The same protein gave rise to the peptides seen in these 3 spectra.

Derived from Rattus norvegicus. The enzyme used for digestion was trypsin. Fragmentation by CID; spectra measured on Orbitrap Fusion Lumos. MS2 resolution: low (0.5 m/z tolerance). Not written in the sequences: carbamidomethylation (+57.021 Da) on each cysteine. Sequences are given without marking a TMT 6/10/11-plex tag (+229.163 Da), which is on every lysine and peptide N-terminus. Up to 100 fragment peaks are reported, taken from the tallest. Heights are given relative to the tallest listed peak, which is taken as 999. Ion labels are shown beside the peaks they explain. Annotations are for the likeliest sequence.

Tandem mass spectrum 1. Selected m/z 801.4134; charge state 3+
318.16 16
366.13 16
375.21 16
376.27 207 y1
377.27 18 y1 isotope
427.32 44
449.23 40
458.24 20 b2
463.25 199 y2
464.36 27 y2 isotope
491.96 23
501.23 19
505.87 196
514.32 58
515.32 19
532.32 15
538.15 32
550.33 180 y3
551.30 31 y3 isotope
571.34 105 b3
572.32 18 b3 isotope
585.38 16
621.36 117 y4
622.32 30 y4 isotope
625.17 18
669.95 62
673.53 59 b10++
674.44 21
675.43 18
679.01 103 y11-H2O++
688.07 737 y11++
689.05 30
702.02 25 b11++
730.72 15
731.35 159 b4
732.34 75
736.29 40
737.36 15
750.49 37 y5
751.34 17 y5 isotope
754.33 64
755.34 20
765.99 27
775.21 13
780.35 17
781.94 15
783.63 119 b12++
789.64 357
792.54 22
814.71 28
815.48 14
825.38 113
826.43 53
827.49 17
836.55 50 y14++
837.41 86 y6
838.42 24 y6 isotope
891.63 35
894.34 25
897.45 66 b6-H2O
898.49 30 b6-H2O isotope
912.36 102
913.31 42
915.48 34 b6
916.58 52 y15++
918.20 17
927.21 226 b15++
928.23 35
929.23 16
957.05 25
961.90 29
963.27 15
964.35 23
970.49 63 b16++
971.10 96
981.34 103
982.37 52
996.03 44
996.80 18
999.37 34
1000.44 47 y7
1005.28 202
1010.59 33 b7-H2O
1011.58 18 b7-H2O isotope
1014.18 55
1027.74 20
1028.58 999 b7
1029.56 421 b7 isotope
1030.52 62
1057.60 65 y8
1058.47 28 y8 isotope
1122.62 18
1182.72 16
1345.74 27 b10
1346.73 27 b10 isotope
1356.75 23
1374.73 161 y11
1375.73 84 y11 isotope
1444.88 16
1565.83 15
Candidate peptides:
#1 EVICPSIPGYGYSEASSK: 99%

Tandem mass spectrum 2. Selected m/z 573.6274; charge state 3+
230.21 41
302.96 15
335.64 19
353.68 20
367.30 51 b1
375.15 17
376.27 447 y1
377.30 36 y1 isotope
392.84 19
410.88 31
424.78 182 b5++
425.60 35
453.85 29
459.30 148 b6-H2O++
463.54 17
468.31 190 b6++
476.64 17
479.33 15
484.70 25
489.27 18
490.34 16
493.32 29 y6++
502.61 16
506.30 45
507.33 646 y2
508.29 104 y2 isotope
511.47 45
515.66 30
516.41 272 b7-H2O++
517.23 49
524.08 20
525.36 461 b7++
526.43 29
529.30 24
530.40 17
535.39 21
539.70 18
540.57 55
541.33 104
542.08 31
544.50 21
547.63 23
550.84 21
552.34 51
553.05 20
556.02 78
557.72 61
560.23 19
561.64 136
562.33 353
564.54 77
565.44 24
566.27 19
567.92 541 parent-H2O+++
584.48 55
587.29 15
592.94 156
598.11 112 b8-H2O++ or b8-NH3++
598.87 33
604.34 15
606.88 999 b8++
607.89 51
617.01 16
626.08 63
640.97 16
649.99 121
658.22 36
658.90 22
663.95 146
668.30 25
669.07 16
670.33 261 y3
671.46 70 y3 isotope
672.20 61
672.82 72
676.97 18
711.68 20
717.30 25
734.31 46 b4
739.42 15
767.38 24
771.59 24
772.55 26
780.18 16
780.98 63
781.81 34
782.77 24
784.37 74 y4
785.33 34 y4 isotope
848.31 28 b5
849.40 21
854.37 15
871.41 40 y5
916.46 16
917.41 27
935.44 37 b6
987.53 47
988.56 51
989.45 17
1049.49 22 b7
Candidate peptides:
#1 HYGFNSNYMK: 99%

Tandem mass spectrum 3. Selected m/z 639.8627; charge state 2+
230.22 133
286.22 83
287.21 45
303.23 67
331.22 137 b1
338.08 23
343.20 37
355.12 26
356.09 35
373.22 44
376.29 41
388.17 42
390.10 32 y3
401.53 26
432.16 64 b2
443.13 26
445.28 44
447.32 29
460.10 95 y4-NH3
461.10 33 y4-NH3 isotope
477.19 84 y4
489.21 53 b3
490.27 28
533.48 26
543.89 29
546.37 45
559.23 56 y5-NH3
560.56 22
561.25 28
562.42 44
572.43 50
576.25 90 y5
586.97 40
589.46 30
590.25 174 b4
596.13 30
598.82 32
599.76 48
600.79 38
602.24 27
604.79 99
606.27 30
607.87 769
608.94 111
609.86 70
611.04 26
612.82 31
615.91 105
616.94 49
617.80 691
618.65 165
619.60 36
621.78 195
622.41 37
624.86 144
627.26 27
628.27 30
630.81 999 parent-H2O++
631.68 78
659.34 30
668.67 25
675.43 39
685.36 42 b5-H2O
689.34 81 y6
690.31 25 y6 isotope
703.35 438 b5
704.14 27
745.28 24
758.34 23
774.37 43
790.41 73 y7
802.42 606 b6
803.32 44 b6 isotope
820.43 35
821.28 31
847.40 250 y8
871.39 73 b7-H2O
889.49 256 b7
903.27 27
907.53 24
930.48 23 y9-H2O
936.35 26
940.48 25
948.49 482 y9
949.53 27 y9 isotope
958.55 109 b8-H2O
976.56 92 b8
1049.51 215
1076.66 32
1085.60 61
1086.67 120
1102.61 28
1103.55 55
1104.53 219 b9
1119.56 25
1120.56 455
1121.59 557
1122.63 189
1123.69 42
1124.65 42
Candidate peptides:
#1 TTGTIVSSQR: 99%

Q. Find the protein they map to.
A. Epoxide hydrolase 1 (Ephx1, P07687).

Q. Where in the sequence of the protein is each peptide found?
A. HYGFNSNYMK (82-91), EVICPSIPGYGYSEASSK (179-196), TTGTIVSSQR (363-372).

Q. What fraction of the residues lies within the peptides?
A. Of 455 residues, they cover 38 (8%).